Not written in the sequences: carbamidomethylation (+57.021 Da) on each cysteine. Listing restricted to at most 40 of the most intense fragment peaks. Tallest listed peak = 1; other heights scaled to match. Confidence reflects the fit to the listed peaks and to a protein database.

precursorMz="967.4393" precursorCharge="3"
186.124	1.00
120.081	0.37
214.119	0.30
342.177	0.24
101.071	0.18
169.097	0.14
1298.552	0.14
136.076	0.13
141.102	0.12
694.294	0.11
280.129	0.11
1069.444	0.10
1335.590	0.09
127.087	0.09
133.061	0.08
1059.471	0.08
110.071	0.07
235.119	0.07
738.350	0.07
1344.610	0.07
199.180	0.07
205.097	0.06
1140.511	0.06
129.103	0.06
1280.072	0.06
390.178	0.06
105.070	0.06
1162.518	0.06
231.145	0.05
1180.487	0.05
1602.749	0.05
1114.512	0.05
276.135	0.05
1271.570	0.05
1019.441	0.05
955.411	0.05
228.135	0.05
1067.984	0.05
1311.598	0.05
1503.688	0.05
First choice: NVQFNYPHTSVTDVTQNNFHNYFGG
Reliability: 90%
Other possibilities: none in contention
Mods: none; Molecular formula: C130H178N36O41; Theoretical neutral mass: 2899.2950 Da; Error: +0.4 ppm; Organism: Homo sapiens; Neutral mass: 2899.296 Da; Order not fixed by the main ion series: N1-V2, F4-Y6, P7-D13, T15-Q16, N18-F19, H20-Y22
Annotation: 133.061 = y2; 280.129 = y3; 694.294 = y6; 955.411 = y8; 1069.444 = y9; 1298.552 = y11; 1067.984 = y19++; 1280.072 = y22++; 214.119 = b2; 342.177 = b3; 1503.688 = b13; 1602.749 = b14; 1180.487 = y10-NH3; 1059.471 = y19-NH3++; 1140.511 = y20-H2O++; 1271.570 = y22-NH3++; 1335.590 = y23-NH3++; 186.124 = a2; 205.097 = int FG; 228.135 = int VQ; 235.119 = int PH; 276.135 = int QF; 390.178 = int QFN; 101.071 = immonium Q; 110.071 = immonium H; 120.081 = immonium F; 136.076 = immonium Y

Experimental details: Species sampled: Homo sapiens. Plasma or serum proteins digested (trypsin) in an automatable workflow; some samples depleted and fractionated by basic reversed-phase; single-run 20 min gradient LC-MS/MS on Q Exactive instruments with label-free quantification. The sample: extract: depleted plasma, basic reversed-phase peptide fraction; fraction: 4. Peptides were fragmented with HCD.